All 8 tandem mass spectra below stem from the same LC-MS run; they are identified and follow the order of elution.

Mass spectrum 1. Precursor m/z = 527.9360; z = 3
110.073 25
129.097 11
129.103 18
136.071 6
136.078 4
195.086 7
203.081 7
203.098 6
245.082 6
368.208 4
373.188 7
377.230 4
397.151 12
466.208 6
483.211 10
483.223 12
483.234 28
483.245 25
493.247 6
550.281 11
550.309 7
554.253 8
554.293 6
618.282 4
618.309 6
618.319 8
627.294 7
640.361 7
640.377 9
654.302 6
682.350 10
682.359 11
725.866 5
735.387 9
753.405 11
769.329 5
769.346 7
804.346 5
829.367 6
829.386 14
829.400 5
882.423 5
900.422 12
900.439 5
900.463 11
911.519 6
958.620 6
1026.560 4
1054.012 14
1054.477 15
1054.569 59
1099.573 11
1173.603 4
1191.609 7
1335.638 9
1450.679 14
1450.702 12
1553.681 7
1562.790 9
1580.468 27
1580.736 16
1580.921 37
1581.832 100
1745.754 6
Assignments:
y6: 627.294
y8 +CV: 829.386
y9 +A: 900.422
y11 +AK: 1099.573
y11(2+): 550.281
b3 +NPR: 368.208
b4 +D: 483.234
b5 +A: 554.253
b6 +K: 682.359
b7 +A: 753.405
b10 +CVV: 1054.569
b11 +H: 1191.609
b13 +GS: 1335.638
b14 +D: 1450.679
b14(2+): 725.866
y9-18: 882.423
y14-17: 1450.702
b4-17: 466.208
b7-18: 735.387
b11-18: 1173.603
a10: 1026.560
int ACVV: 373.188
int HGSD: 397.151
imm(H): 110.073
Candidates, best first:
  NPRDAKACVVHGSDL [very high]
Molecular formula: C65H108N22O22S
Error: +8.4 ppm

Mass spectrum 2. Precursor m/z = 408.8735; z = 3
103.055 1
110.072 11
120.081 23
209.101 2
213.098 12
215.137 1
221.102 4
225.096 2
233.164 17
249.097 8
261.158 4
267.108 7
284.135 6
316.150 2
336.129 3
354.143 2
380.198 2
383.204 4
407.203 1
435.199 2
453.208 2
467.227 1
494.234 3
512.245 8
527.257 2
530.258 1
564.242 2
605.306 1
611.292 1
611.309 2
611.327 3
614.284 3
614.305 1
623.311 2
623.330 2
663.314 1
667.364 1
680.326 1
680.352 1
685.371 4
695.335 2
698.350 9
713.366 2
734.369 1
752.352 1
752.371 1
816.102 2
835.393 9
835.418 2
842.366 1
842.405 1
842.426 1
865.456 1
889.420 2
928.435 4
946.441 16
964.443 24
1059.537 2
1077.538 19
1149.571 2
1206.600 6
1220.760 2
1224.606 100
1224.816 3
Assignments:
y2 +HG: 213.098
y3 +A: 284.135
y4 +V: 383.204
y5 +E: 512.245
y6 +V: 611.309
y7 +S: 698.350
y8 +H: 835.418
y9 +E: 964.443
y10 +I: 1077.538
b2 +FI: 261.158
b4 +EH: 527.257
b5 +S: 614.284
b6 +V: 713.366
b7 +E: 842.405
b10 +VAH: 1149.571
y5-18: 494.234
y7-18: 680.326
y9-18: 946.441
y10-18: 1059.537
y10-18(2+): 530.258
b6-18: 695.335
a2: 233.164
a6: 685.371
parent: 1224.606
int AH: 209.101
int HS: 225.096
int EH-18: 249.097
int EH: 267.108
int SVE: 316.150
int EHS-18: 336.129
int EHS: 354.143
int IEH: 380.198
int EHSV: 453.208
int IEHS: 467.227
imm(H): 110.072
imm(F): 120.081
Candidates, best first:
  FIEHSVEVAHG [very high]
Molecular formula: C55H81N15O17
Error: +4.2 ppm

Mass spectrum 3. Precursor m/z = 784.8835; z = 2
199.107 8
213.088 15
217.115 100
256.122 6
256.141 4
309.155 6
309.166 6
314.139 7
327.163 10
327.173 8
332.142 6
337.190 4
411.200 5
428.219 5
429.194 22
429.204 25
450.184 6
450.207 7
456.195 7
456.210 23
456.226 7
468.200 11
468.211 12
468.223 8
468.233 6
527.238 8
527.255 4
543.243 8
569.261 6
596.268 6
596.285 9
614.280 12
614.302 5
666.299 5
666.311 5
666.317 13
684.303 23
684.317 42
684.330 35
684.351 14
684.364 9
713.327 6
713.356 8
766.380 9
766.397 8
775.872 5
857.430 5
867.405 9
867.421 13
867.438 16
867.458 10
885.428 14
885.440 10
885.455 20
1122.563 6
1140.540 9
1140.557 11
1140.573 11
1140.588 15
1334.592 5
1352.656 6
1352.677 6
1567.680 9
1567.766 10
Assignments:
y2 +PT: 217.115
y3 +D: 332.142
y4 +P: 429.194
y7 +PGT: 684.317
b5: 527.238
b6 +S: 614.280
b9 +AVT: 885.428
b12 +PGT: 1140.557
b14 +PD: 1352.656
y2-18: 199.107
y3-18: 314.139
y4-18: 411.200
y6-18: 569.261
y7-18: 666.311
b6-18: 596.268
b8-18: 766.380
b9-18: 867.421
b12-18: 1122.563
b14-18: 1334.592
a9: 857.430
parent-18(2+): 775.872
int PTQ-18: 309.155
int PTQ: 327.163
int PTQE: 456.210
int PGTPD: 468.211
int PTQES: 543.243
Candidates, best first:
  APTQESAVTPGTPDPT [high]
Molecular formula: C66H105N17O27
Error: +10.1 ppm

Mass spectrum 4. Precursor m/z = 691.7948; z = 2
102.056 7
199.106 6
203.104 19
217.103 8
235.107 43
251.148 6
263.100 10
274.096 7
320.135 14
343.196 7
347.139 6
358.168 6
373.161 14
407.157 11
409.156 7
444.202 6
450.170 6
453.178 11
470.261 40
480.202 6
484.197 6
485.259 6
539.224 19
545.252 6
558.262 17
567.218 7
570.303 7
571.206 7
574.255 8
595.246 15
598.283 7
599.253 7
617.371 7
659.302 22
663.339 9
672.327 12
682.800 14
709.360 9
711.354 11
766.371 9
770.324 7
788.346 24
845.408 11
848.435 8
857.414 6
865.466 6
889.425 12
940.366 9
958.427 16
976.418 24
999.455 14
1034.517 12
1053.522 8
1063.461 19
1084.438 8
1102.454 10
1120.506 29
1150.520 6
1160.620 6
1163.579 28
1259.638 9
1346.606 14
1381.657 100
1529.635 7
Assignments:
y5: 558.262
y6 +T: 659.302
y7 +E: 788.346
y8 +T: 889.425
y9 +S: 976.418
y10 +S: 1063.461
y11 +G: 1120.506
b2 +DF: 263.100
b3 +G: 320.135
b4 +S: 407.157
b6 +ST: 595.246
y2-18: 251.148
y7-18: 770.324
y9-18: 958.427
y11-18: 1102.454
a2: 235.107
parent-18(2+): 682.800
imm(E): 102.056
Candidates, best first:
  DFGSSTETSDSHL [very high]
Molecular formula: C56H83N15O26
Error: +8.4 ppm

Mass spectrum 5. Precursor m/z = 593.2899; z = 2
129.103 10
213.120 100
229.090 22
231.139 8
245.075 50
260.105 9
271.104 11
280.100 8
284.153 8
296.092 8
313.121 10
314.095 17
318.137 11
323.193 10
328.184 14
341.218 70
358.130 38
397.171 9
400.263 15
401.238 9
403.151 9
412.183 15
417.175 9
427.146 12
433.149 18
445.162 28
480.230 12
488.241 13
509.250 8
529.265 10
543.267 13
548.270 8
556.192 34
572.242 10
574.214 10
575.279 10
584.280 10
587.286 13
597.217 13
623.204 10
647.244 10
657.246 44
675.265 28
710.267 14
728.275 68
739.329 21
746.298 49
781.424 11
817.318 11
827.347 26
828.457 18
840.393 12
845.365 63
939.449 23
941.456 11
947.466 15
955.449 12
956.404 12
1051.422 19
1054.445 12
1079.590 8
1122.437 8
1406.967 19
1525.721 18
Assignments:
y2 +PP: 213.120
y3 +K: 341.218
y8: 828.457
b2 +[Acetyl]-AD: 229.090
b3 +E: 358.130
b4 +S: 445.162
b5 +E: 574.214
b6 +T: 675.265
b7 +A: 746.298
b8 +V: 845.365
b4-18: 427.146
b5-18: 556.192
b6-18: 657.246
b7-18: 728.275
b8-18: 827.347
b9-18: 955.449
b9-17: 956.404
parent-18(2+): 584.280
int SET: 318.137
int TAVK: 400.263
Candidates, best first:
  [Acetyl]-ADESETAVKPP [high]
Molecular formula: C50H80N12O21
Error: +7.7 ppm

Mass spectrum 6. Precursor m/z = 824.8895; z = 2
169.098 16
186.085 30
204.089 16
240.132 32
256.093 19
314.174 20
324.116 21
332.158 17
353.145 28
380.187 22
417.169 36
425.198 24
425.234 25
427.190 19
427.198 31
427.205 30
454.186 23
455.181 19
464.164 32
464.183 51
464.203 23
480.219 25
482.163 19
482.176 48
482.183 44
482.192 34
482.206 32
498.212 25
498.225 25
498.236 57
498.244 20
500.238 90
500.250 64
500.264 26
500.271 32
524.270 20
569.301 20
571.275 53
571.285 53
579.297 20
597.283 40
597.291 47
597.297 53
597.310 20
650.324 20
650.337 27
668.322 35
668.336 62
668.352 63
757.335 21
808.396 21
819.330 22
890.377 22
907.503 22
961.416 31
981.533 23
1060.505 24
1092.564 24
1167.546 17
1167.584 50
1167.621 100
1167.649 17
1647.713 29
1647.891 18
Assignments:
y4: 332.158
y6 +PA: 500.250
y7 +A: 571.285
y15: 1167.584
b5: 482.192
y2-18: 186.085
b5-18: 464.183
b10-18: 819.330
b11-18: 890.377
b12-18: 961.416
Candidates, best first:
  [Gln->pyro-Glu]-QPDGTPGGSGAAVAPAAGQG [high]
Molecular formula: C68H105N21O27
Error: +9.4 ppm

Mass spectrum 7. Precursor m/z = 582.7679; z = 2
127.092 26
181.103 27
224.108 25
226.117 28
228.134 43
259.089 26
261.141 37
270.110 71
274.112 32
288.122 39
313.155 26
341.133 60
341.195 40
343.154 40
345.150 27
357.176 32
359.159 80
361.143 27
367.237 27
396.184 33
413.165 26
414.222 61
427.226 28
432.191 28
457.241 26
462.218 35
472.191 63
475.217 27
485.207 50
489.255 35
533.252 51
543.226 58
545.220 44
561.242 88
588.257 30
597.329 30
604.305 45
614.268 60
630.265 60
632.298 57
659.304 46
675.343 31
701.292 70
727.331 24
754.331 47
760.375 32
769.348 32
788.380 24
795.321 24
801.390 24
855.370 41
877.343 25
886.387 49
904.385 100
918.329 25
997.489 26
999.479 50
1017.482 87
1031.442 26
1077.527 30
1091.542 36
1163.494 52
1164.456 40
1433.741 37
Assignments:
y2 +IE: 261.141
y5 +SAN: 533.252
y6 +A: 604.305
y7 +A: 675.343
b3 +ESA: 288.122
b4 +A: 359.159
b6 +MA: 561.242
b7 +A: 632.298
b10 +SAN: 904.385
b11 +I: 1017.482
y3-18: 357.176
y8-18: 788.380
b3-18: 270.110
b4-18: 341.133
b5-18: 472.191
b6-18: 543.226
b7-18: 614.268
b8-18: 701.292
b10-18: 886.387
b11-18: 999.479
int NI: 228.134
Candidates, best first:
  ESAAMAASANIE [very high]
Molecular formula: C46H77N13O20S
Error: +7.2 ppm

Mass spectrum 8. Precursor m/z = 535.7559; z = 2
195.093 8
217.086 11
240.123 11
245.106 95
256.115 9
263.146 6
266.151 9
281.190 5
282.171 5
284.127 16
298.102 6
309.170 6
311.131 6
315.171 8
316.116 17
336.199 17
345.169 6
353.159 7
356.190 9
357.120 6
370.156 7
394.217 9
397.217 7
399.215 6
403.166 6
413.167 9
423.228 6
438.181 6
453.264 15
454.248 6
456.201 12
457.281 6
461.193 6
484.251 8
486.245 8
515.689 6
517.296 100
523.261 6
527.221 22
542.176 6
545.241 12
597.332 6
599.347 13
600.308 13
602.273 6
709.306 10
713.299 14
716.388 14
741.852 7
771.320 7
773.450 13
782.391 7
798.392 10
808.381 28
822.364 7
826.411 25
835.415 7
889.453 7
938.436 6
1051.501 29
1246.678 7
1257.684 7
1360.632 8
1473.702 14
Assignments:
y2 +PE: 245.106
y6: 597.332
b3 +DEA: 316.116
b6 +ASA: 545.241
b8 +PA: 713.299
b9 +I: 826.411
b3-18: 298.102
b9-18: 808.381
a2: 217.086
parent-17(2+): 527.221
Candidates, best first:
  DEAASAPAIPE [high]
Molecular formula: C45H71N11O19
Error: +4.2 ppm

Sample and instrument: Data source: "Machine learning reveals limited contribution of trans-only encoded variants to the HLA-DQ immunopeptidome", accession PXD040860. The sample originates from Homo sapiens. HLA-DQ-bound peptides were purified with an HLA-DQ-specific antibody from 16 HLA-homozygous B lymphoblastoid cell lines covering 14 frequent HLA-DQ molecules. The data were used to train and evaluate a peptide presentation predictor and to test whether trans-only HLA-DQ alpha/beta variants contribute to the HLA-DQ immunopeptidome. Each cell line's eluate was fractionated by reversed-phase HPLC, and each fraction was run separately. Conditions of this sample: run type: fraction series; strain: IHW09075; material: HLA-homozygous B lymphoblastoid cells; medium: RPMI with 15% fetal bovine serum and sodium pyruvate; extract: HLA-DQ-bound peptides (SPVL3 antibody affinity eluate); fraction: RP-HPLC fraction 17. These are peptides measured without any protease digest. These spectra were measured on TripleTOF 5600.